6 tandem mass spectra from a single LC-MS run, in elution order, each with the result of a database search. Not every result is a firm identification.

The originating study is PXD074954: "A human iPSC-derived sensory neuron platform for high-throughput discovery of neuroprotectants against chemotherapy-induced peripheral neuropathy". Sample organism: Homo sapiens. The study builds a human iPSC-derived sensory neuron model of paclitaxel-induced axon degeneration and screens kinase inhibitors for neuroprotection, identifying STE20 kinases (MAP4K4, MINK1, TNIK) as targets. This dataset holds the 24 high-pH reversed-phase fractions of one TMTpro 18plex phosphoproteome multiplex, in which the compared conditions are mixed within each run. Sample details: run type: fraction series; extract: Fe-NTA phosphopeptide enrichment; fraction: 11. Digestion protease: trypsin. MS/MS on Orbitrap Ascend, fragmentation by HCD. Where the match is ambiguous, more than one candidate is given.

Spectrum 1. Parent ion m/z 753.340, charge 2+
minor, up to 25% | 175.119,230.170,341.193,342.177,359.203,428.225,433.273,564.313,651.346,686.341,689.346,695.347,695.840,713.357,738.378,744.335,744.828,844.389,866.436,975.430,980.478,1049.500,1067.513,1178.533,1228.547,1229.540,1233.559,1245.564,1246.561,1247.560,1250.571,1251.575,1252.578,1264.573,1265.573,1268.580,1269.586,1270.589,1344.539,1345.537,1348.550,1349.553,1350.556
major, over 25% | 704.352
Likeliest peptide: (+304.21)-QMSSQNS(+79.97)PSR (confidence 99%)
Modified residues: a TMTpro tag on the N-terminus and phosphorylation on S7 | Theoretical neutral mass: 1504.6666 Da | Intensity explained: 59% | Order not shown by the fragments: P8-S9
Fragment annotation: 175.119 -> y1, 341.193 -> y3-H2O, 342.177 -> y3-NH3, 359.203 -> y3, 428.225 -> y4-H3PO4, 433.273 -> b1, 564.313 -> b2, 651.346 -> b3, 704.352 -> prec-H3PO4 2+, 738.378 -> b4, 744.335 -> prec-H2O 2+, 744.828 -> prec-NH3 2+, 844.389 -> y8-H3PO4, 866.436 -> b5, 975.430 -> y9-H3PO4, 980.478 -> b6, 1049.500 -> b7-H3PO4

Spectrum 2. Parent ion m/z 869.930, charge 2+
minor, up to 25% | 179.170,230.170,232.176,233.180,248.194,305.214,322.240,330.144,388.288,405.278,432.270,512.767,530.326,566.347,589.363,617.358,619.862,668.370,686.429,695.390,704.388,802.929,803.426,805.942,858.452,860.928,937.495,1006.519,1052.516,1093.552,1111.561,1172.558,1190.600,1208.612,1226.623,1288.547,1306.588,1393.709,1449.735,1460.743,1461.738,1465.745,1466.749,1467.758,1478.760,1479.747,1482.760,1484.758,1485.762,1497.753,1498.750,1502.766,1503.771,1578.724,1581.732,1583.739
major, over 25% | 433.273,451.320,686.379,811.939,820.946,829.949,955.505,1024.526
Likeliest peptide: (+304.21)-QPSS(+79.97)PYEDK(+304.21) (confidence 99%)
Modified residues: a TMTpro tag on the N-terminus, phosphorylation on S4 and a TMTpro tag on K9 | Theoretical neutral mass: 1737.8472 Da | Intensity explained: 58% | Order not shown by the fragments: none
Fragment annotation: 305.214 -> tag ion, 405.278 -> a1, 433.273 -> b1, 451.320 -> y1, 512.767 -> y6-H3PO4 2+, 530.326 -> b2, 566.347 -> y2, 589.363 -> a3, 617.358 -> b3, 686.379 -> b4-H3PO4, 695.390 -> y3, 820.946 -> prec-H3PO4 2+, 858.452 -> y4, 860.928 -> prec-H2O 2+, 937.495 -> y5-H2O, 955.505 -> y5, 1024.526 -> y6-H3PO4, 1111.561 -> y7-H3PO4, 1208.612 -> y8-H3PO4, 1288.547 -> b8, 1306.588 -> y8

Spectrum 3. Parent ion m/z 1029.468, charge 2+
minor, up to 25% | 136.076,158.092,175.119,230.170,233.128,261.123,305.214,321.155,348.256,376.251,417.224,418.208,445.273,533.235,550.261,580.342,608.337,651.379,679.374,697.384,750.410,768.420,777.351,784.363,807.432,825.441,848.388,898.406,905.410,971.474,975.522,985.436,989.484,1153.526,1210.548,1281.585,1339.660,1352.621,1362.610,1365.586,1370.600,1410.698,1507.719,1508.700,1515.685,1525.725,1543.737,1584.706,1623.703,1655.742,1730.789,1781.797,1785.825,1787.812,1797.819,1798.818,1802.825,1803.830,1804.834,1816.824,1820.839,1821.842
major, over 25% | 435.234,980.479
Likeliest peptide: (+304.21)-AS(+79.97)YAAGPASNYADPYR (confidence 99%)
Modified residues: a TMTpro tag on the N-terminus and phosphorylation on S2 | Theoretical neutral mass: 2056.9216 Da | Intensity explained: 76% | Order not shown by the fragments: P7-A8, Y11-A12, P14-Y15
Fragment annotation: 136.076 -> imm. Y, 158.092 -> y1-NH3, 175.119 -> y1, 233.128 -> internal PY-CO, 261.123 -> internal PY, 305.214 -> tag ion, 321.155 -> y2-NH3, 348.256 -> a1, 376.251 -> b1, 417.224 -> y3-H2O, 418.208 -> y3-NH3, 435.234 -> y3, 445.273 -> b2-H3PO4, 533.235 -> y4-NH3, 550.261 -> y4, 608.337 -> b3-H3PO4, 679.374 -> b4-H3PO4, 750.410 -> b5-H3PO4, 777.351 -> b4, 784.363 -> y6, 807.432 -> b6-H3PO4, 848.388 -> b5, 898.406 -> y7, 905.410 -> b6, 975.522 -> b8-H3PO4, 980.479 -> prec-H3PO4 2+, 985.436 -> y8, 1153.526 -> y10, 1210.548 -> y11, 1281.585 -> y12, 1339.660 -> b11-H3PO4, 1352.621 -> y13, 1410.698 -> b12-H3PO4, 1515.685 -> y14, 1525.725 -> b13-H3PO4, 1584.706 -> y15-H3PO4, 1623.703 -> b13, 1785.825 -> b15-H3PO4

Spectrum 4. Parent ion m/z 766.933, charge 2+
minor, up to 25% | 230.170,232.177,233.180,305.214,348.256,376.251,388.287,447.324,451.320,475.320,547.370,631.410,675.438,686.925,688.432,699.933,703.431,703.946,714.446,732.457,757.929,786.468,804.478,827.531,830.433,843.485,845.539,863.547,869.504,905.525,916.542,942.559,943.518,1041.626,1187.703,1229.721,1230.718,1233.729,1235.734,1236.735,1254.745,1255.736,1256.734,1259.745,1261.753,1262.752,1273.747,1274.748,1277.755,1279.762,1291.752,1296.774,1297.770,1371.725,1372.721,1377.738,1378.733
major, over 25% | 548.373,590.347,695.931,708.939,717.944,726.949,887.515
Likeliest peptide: (+304.21)-AVDITT(+79.97)PK(+304.21) (confidence 99%)
Modified residues: a TMTpro tag on the N-terminus, phosphorylation on T6 and a TMTpro tag on K8 | Theoretical neutral mass: 1531.8508 Da | Intensity explained: 52% | Order not shown by the fragments: none
Fragment annotation: 305.214 -> tag ion, 348.256 -> a1, 376.251 -> b1, 447.324 -> a2, 451.320 -> y1, 475.320 -> b2, 548.373 -> y2, 590.347 -> b3, 631.410 -> y3-H3PO4, 675.438 -> a4, 703.431 -> b4, 717.944 -> prec-H3PO4 2+, 732.457 -> y4-H3PO4, 757.929 -> prec-H2O 2+, 786.468 -> b5-H2O, 804.478 -> b5, 830.433 -> y4, 845.539 -> y5-H3PO4, 887.515 -> b6-H3PO4, 943.518 -> y5

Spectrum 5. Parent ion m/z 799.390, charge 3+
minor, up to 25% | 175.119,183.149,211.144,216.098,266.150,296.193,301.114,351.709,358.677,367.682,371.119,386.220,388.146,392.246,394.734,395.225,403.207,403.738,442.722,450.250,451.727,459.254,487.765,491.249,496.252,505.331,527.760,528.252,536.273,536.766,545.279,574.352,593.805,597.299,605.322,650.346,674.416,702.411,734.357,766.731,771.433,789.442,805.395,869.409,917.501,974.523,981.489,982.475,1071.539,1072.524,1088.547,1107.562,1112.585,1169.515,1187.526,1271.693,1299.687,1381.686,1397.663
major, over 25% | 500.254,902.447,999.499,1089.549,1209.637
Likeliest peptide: (+304.21)-SLS(+79.97)QSQGDPLPPAHTGTYR (confidence 95%)
Modified residues: a TMTpro tag on the N-terminus and phosphorylation on S3 | Theoretical neutral mass: 2395.1494 Da | Intensity explained: 83% | Order not shown by the fragments: S3-Q6, G7-D8, G16-Y18
Fragment annotation: 175.119 -> y1, 183.149 -> internal PL-CO, 211.144 -> internal PL, 216.098 -> internal QS, 266.150 -> internal PPA, 301.114 -> internal QGD, 358.677 -> y6-H2O 2+, 367.682 -> y6 2+, 388.146 -> internal SQGD, 392.246 -> b1, 403.207 -> internal PPAH, 442.722 -> y8-H2O 2+, 451.727 -> y8 2+, 491.249 -> y9-H2O 2+, 496.252 -> y4, 500.254 -> y9 2+, 505.331 -> b2, 574.352 -> b3-H3PO4, 597.299 -> y5, 605.322 -> y11 2+, 702.411 -> b4-H3PO4, 734.357 -> y6, 766.731 -> prec-H3PO4 3+, 789.442 -> b5-H3PO4, 805.395 -> y7, 869.409 -> b5-H2O, 902.447 -> y8, 917.501 -> b6-H3PO4, 974.523 -> b7-H3PO4, 981.489 -> y9-H2O, 982.475 -> y9-NH3, 999.499 -> y9, 1089.549 -> b8-H3PO4, 1112.585 -> y10, 1169.515 -> b8-H2O, 1187.526 -> b8, 1209.637 -> y11, 1299.687 -> b10-H3PO4, 1381.686 -> y13, 1397.663 -> b10

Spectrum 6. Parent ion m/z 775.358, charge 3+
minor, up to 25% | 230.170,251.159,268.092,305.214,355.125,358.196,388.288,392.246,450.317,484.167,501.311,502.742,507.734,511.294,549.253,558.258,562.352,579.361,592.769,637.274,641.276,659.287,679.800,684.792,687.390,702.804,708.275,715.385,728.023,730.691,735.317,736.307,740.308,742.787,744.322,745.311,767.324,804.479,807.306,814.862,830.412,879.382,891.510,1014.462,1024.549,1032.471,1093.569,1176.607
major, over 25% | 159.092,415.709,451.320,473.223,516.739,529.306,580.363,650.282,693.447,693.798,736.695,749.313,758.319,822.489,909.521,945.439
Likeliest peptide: (+304.21)-SHWDDSTS(+79.97)DSELEK(+304.21) (confidence 50%) / (+304.21)-SHWDDST(+79.97)SDSELEK(+304.21) (confidence 45%)
The peaks do not settle the modification site.
Fragment annotation (best match): 159.092 -> imm. W, 305.214 -> tag ion, 358.196 -> b3 2+, 392.246 -> b1, 415.709 -> b4 2+, 451.320 -> y1, 473.223 -> b5 2+, 501.311 -> a2, 507.734 -> b6-H2O 2+, 511.294 -> b2-H2O, 516.739 -> b6 2+, 529.306 -> b2, 558.258 -> b7-H2O 2+, 562.352 -> y2-H2O, 580.363 -> y2, 659.287 -> b9-H3PO4 2+, 687.390 -> a3, 693.447 -> y3, 702.804 -> b10-H3PO4 2+, 708.275 -> b9 2+, 715.385 -> b3, 742.787 -> b10-H2O 2+, 767.324 -> b11-H3PO4 2+, 804.479 -> y4-H2O, 807.306 -> b11-H2O 2+, 822.489 -> y4, 830.412 -> b4, 891.510 -> y5-H2O, 909.521 -> y5, 945.439 -> b5, 1014.462 -> b6-H2O, 1024.549 -> y6, 1032.471 -> b6, 1093.569 -> y7-H3PO4